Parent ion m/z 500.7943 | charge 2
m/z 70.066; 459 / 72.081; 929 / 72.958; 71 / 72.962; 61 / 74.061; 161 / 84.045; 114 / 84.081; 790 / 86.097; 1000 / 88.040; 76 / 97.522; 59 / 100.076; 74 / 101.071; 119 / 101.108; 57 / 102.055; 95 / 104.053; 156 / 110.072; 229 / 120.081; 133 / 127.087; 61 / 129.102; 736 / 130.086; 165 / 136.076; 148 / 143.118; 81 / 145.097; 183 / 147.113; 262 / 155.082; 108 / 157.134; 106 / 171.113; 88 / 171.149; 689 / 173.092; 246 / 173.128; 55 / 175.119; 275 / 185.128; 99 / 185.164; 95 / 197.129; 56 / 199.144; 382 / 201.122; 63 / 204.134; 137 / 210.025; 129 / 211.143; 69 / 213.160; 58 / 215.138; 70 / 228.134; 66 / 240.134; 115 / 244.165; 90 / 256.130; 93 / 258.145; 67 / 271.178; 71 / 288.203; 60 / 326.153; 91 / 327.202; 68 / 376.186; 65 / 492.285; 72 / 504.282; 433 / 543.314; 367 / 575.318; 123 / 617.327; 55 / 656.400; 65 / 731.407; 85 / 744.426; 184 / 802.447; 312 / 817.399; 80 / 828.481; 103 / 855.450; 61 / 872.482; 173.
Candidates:
1. VVAGVAPPYK (confidence 0.99)
Modified residues: none | Formula: C48H77N11O12 | Matched intensity: 49% | Backbone bonds with an ion: 6 of 9 | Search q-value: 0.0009 | Neutral mass: 999.574 Da | Residues the ladder does not order: P7-Y9
What each peak is:
m/z 70.066; 459 "P immonium" / 72.081; 929 "V immonium" / 72.958; 71 "none" / 72.962; 61 "none" / 74.061; 161 "none" / 84.045; 114 "none" / 84.081; 790 "K-NH3 immonium" / 86.097; 1000 "none" / 88.040; 76 "none" / 97.522; 59 "none" / 100.076; 74 "none" / 101.071; 119 "none" / 101.108; 57 "K immonium" / 102.055; 95 "none" / 104.053; 156 "none" / 110.072; 229 "none" / 120.081; 133 "none" / 127.087; 61 "none" / 129.102; 736 "y1-H2O" / 130.086; 165 "y1-NH3" / 136.076; 148 "Y immonium" / 143.118; 81 "none" / 145.097; 183 "none" / 147.113; 262 "y1" / 155.082; 108 "none" / 157.134; 106 "none" / 171.113; 88 "none" / 171.149; 689 "a2" / 173.092; 246 "none" / 173.128; 55 "none" / 175.119; 275 "none" / 185.128; 99 "none" / 185.164; 95 "none" / 197.129; 56 "none" / 199.144; 382 "b2" / 201.122; 63 "none" / 204.134; 137 "none" / 210.025; 129 "none" / 211.143; 69 "none" / 213.160; 58 "none" / 215.138; 70 "none" / 228.134; 66 "internal-VAG" / 240.134; 115 "none" / 244.165; 90 "none" / 256.130; 93 "none" / 258.145; 67 "none" / 271.178; 71 "none" / 288.203; 60 "none" / 326.153; 91 "none" / 327.202; 68 "b4" / 376.186; 65 "none" / 492.285; 72 "parent-NH3++" / 504.282; 433 "y4" / 543.314; 367 "none" / 575.318; 123 "y5" / 617.327; 55 "none" / 656.400; 65 "none" / 731.407; 85 "y7" / 744.426; 184 "none" / 802.447; 312 "y8" / 817.399; 80 "none" / 828.481; 103 "none" / 855.450; 61 "none" / 872.482; 173 "none".

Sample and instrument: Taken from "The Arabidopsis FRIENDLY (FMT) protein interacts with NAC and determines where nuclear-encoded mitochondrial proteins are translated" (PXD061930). Species: Arabidopsis thaliana. The study asks which proteins are near the Arabidopsis FRIENDLY (FMT) protein during translation, using TurboID proximity labelling. Seedlings expressing Turbo-FMT or the Turbo-YFP control were labelled with biotin, with or without prior cycloheximide to block translation. Biotinylated proteins were purified and identified by LC-MS/MS. Seedlings grown 8 days in liquid medium, labelled 6 h with 100 µM biotin (optionally 1 h cycloheximide pre-treatment); streptavidin purification of biotinylated proteins, on-bead trypsin digestion; EASY-nLC 1000 with Q Exactive Plus. Digestion was done with trypsin. Spectrometer: Q Exactive Plus.